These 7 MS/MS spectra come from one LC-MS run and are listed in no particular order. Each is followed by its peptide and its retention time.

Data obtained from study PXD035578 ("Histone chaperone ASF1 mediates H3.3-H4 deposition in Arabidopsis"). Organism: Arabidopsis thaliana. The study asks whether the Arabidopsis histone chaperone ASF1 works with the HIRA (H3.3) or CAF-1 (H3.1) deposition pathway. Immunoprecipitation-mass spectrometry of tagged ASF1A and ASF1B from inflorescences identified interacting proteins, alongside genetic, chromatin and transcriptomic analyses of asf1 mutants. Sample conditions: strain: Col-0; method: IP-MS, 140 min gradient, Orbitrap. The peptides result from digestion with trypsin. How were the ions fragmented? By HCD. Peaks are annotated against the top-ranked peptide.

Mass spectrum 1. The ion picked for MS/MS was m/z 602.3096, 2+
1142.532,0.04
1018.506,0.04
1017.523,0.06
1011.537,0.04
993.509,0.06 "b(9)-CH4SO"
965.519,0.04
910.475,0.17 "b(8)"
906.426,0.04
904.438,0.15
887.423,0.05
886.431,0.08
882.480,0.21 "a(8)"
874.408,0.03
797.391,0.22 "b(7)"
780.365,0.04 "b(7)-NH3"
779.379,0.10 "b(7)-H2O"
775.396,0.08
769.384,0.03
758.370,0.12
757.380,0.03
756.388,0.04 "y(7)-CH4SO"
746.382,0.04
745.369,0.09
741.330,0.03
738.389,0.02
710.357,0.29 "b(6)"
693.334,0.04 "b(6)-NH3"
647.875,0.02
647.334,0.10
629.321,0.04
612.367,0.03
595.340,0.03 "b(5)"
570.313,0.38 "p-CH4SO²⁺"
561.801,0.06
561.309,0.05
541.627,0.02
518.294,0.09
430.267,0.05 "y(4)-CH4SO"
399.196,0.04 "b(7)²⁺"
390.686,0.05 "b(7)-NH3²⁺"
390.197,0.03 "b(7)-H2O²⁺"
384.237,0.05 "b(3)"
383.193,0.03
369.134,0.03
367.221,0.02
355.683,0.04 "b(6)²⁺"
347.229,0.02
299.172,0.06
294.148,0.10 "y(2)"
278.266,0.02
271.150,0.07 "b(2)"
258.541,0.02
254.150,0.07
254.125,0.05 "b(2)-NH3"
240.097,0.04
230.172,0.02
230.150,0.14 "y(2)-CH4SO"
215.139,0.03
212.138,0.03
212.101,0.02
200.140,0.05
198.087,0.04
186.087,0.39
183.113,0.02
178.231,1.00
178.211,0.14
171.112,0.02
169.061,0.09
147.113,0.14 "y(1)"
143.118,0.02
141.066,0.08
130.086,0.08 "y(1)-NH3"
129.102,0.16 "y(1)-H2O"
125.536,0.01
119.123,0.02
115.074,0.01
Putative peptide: NRLPNDSLM[Oxidation]K (95%)
Probably co-isolated: ANIEQEGNTVK (2+), giving b(2) 186.09, b(3) 299.17, y(3) 347.23, y(5) 518.29, y(6) 647.33, y(7) 775.40, y(8) 904.44, y(9) 1017.52
Eluted at 18.0 min

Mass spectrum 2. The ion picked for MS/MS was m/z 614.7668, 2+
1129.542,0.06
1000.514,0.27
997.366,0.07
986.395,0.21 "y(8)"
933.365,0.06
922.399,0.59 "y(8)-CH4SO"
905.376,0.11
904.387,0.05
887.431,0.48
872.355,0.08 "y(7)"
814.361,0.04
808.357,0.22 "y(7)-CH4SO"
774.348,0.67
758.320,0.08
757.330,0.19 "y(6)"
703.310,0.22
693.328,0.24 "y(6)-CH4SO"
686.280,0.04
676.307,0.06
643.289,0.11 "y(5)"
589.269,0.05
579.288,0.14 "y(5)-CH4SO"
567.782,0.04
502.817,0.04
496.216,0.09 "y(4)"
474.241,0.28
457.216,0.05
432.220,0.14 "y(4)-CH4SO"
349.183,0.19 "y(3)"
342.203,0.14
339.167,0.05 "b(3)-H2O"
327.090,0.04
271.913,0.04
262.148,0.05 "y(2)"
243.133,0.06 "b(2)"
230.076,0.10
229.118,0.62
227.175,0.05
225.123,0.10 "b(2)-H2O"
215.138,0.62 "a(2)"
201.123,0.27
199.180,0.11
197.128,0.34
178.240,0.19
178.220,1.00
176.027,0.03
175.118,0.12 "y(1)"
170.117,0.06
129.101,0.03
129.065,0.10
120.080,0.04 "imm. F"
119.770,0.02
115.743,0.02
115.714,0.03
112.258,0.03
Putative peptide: EINDNFM[Oxidation]SSR (99%)
Probably co-isolated: VEIIANDQGNR (2+), giving b(2) 229.12, b(3) 342.20, y(4) 474.24, y(5) 589.27, y(6) 703.31, y(7) 774.35, y(8) 887.43, y(9) 1000.51
Eluted at 28.5 min

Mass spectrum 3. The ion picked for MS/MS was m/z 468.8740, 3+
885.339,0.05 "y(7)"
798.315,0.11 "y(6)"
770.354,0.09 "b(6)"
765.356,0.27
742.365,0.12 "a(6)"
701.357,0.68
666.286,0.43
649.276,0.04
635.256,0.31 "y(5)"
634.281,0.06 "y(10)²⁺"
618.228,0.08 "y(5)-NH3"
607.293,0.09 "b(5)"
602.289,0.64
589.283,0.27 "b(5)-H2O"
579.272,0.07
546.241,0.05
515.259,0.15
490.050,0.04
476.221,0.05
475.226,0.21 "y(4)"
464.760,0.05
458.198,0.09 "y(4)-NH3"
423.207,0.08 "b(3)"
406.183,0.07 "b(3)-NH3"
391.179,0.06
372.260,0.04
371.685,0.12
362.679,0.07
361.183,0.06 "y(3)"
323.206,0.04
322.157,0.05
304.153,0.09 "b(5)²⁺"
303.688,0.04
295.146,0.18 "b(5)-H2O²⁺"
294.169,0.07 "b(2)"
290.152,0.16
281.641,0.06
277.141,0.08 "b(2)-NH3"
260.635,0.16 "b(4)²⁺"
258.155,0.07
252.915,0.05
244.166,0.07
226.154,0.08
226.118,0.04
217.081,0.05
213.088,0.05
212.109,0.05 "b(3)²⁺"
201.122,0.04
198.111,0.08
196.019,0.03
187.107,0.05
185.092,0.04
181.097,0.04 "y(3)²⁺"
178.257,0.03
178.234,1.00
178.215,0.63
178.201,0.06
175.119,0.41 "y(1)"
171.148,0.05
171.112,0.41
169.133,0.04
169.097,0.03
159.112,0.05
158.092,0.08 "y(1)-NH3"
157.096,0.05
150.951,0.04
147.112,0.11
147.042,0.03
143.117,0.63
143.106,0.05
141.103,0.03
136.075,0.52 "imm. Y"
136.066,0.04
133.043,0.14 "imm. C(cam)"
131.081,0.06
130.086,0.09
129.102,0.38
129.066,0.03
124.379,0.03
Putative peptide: HREPSYC[Carbamidomethyl]NADR (99%)
Eluted at 8.4 min

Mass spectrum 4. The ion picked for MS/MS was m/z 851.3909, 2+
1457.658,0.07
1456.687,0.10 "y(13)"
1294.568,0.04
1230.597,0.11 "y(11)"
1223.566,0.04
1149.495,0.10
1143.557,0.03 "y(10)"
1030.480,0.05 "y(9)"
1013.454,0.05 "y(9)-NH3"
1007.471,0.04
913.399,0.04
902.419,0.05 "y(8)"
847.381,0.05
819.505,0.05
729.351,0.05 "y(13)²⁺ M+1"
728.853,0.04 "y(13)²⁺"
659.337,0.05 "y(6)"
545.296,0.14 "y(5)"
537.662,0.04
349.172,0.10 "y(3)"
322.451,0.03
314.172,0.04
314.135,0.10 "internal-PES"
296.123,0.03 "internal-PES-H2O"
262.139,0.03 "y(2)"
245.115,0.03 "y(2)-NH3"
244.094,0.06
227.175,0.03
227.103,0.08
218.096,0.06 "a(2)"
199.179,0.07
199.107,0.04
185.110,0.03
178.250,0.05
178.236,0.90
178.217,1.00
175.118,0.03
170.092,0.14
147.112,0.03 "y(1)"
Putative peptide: NMPESLQNENPVSDK (99%)
Eluted at 52.5 min

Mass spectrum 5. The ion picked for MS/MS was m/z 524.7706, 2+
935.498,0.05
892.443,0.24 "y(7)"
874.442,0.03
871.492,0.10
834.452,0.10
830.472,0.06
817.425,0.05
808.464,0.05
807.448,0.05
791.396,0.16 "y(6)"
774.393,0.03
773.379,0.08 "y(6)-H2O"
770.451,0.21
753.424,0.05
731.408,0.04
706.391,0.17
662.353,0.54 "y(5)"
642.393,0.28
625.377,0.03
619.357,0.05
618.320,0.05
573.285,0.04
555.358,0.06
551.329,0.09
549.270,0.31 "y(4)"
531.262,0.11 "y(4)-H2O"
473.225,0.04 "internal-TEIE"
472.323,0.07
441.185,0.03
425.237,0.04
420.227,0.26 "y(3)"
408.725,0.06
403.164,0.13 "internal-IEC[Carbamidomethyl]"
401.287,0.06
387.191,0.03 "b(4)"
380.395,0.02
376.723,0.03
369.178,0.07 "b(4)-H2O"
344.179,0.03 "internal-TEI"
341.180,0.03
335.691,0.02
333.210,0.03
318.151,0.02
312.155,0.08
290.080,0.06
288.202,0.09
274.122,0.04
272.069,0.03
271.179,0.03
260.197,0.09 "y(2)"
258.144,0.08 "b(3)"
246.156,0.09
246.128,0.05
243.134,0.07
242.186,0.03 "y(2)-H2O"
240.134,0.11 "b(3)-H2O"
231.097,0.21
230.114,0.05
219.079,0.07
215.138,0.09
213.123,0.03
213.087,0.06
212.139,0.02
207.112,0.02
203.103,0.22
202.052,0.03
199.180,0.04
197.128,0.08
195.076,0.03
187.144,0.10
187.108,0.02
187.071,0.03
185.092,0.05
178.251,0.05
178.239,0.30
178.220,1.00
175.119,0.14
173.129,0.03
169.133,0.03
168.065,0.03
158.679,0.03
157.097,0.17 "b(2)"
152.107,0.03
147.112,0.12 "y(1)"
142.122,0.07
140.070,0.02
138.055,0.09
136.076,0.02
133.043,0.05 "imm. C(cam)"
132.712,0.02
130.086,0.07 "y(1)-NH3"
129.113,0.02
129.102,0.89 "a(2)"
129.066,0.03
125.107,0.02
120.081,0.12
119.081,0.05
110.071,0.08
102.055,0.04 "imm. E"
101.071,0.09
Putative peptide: GVTEIEC[Carbamidomethyl]LK (99%)
Probably co-isolated: LTQSM[Oxidation]AIIR (2+), giving y(1) 175.12, b(2) 215.14, y(2) 288.20, y(3) 401.29, y(4) 472.32, y(5) 619.36, y(6) 706.39, y(7) 834.45, y(8) 935.50
Eluted at 47.8 min

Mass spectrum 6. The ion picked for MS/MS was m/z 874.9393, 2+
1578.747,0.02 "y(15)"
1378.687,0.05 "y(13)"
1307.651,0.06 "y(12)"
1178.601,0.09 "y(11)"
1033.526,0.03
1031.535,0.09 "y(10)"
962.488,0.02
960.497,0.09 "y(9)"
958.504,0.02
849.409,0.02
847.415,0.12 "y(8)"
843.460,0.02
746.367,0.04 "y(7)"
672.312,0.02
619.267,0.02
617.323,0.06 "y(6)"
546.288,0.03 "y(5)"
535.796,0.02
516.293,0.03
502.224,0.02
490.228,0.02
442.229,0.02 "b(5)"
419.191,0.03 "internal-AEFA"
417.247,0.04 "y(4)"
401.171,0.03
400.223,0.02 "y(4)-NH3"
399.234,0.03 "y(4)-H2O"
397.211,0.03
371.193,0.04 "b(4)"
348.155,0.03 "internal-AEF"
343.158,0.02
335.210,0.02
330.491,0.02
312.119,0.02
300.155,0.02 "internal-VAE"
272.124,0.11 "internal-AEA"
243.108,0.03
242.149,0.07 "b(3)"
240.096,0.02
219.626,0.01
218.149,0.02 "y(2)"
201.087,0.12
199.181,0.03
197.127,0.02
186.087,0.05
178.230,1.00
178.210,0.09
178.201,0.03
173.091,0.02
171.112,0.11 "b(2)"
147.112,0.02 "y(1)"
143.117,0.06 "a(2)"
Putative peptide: AVAEAEFAITEAEQAAK (99%)
Eluted at 97.6 min

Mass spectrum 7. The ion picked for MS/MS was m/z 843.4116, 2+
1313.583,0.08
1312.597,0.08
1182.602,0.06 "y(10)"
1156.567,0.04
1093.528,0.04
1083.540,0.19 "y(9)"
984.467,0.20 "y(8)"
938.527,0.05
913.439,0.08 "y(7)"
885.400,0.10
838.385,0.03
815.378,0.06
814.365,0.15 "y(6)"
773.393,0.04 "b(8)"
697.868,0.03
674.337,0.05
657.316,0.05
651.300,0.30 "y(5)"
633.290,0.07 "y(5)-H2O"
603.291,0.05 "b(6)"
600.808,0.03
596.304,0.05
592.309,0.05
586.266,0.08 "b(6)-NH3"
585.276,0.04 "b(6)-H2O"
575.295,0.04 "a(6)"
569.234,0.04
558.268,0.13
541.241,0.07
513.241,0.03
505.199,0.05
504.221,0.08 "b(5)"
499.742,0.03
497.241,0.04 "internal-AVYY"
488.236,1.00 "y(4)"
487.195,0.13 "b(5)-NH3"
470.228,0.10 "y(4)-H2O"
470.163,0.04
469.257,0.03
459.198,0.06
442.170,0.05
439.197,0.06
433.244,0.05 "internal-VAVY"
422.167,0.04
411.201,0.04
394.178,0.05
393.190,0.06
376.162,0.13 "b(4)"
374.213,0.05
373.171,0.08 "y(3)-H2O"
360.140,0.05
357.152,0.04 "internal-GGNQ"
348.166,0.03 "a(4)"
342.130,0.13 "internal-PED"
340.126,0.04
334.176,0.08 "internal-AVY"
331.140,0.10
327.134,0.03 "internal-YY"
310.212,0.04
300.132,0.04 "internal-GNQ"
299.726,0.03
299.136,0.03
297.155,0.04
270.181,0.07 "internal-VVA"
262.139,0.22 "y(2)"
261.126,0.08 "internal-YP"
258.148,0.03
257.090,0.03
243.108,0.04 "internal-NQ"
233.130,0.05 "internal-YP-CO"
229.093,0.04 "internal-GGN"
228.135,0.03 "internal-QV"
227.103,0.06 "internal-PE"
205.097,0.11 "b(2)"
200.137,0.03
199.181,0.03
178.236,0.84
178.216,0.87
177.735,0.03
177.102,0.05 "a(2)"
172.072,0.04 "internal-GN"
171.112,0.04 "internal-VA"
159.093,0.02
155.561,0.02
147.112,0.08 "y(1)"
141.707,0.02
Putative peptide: FGGNQVVAVYYPEDK (99%)
Eluted at 74.6 min